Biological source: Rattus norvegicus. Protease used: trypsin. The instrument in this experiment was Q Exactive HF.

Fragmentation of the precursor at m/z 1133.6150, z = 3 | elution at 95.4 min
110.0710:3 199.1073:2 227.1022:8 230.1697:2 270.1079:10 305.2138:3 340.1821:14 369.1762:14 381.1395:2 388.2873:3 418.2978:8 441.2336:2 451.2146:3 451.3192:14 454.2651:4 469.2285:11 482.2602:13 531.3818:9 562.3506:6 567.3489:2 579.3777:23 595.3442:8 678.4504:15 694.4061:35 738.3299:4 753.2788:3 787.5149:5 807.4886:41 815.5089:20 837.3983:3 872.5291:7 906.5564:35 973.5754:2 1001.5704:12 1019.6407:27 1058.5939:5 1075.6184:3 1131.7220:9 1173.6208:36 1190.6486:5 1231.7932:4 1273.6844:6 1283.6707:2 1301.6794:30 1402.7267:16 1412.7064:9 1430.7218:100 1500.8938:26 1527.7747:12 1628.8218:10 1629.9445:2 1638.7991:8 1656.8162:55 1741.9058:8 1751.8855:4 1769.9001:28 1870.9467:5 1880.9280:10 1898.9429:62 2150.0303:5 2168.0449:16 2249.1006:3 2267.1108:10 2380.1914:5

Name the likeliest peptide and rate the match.
(+304.21)-ILFHGEGDQEPELEPGDVIIVLDQK(+304.21)
How sure: 0.99

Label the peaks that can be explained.
110.0710 imm H | 199.1073 int EP-CO | 227.1022 int EP | 270.1079 int PGD | 305.2138 intact tag | 369.1762 int PGDV | 418.2978 b1 | 451.3192 y1 | 469.2285 int EPEL | 482.2602 int PGDVI | 531.3818 b2 | 562.3506 y2-NH3 | 579.3777 y2 | 595.3442 int PGDVII | 678.4504 b3 | 694.4061 y3 | 787.5149 a4 | 807.4886 y4 | 815.5089 b4 | 872.5291 b5 | 906.5564 y5 | 973.5754 a6 | 1001.5704 b6 | 1019.6407 y6 | 1058.5939 b7 | 1173.6208 b8 | 1231.7932 y8 | 1273.6844 a9 | 1283.6707 b9-H2O | 1301.6794 b9 | 1402.7267 a10 | 1412.7064 b10-H2O | 1430.7218 b10 | 1500.8938 y11 | 1527.7747 b11 | 1628.8218 a12 | 1629.9445 y12 | 1638.7991 b12-H2O | 1656.8162 b12 | 1741.9058 a13 | 1751.8855 b13-H2O | 1769.9001 b13 | 1870.9467 a14 | 1880.9280 b14-H2O | 1898.9429 b14 | 2150.0303 b17-H2O | 2168.0449 b17 | 2249.1006 b18-H2O | 2267.1108 b18 | 2380.1914 b19

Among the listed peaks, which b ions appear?
b1, b2, b3, b4, b5, b6, b7, b8, b9, b10, b11, b12, b13, b14, b17, b18 and b19.

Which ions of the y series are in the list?
y1, y2, y3, y4, y5, y6, y8, y11 and y12.

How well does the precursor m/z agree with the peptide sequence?
The calculated value is m/z 1133.6162, and the resulting error is -1.0 ppm.

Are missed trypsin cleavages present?
Missed sites: 0.